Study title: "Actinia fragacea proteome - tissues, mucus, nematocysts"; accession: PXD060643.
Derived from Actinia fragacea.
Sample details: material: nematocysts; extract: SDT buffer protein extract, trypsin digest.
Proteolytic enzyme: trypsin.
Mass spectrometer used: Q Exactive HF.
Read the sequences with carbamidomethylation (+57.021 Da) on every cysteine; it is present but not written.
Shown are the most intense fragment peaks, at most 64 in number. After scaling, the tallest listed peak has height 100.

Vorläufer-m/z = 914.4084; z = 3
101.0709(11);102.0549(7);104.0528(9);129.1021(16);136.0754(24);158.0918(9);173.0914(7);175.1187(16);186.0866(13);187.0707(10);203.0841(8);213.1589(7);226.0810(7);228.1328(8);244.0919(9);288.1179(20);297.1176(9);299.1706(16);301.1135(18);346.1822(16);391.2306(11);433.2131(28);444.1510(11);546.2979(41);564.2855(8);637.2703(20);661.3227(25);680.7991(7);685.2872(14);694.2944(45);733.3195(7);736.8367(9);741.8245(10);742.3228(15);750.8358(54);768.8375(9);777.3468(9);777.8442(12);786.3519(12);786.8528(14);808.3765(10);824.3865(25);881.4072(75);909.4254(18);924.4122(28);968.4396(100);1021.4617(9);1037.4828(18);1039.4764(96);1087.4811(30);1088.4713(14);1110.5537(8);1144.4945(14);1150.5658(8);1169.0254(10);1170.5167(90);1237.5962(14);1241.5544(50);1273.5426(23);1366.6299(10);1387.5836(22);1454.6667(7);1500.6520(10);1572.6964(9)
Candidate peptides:
#1 NALQHSTGDYGENLAMASGYDLSGNR | 0.99
Chemical formula: C113H173N35O43S
Monoisotopic mass: 2740.2147 Da
Precursor mass error: -4.1 ppm
Share of listed intensity explained: 81%
Observed mass: 2740.203 Da
Order taken from the database: N1-A2, Q4-H5, S6-D9, G24-N25
Matched peaks: 101.0709 imm(Q); 102.0549 imm(E); 104.0528 imm(M); 136.0754 imm(Y); 158.0918 a2; 175.1187 y1; 186.0866 b2; 187.0707 int GE; 203.0841 int AM; 226.0810 int EN-H2O; 228.1328 int NL; 244.0919 int EN; 299.1706 b3; 301.1135 int GEN; 346.1822 y3; 433.2131 y4; 546.2979 y5; 564.2855 b5; 637.2703 b12++; 661.3227 y6; 685.2872 b13-H2O++; 694.2944 b13++; 741.8245 b14-H2O++; 742.3228 b14-NH3++; 750.8358 b14++; 777.3468 b15-H2O++; 777.8442 b15-NH3++; 786.3519 b15++; 786.8528 b15++ 13C; 824.3865 y7; 881.4072 y8; 924.4122 b9; 968.4396 y9; 1021.4617 y10-H2O; 1039.4764 y10; 1087.4811 b10; 1144.4945 b11; 1170.5167 y11; 1241.5544 y12; 1273.5426 b12; 1387.5836 b13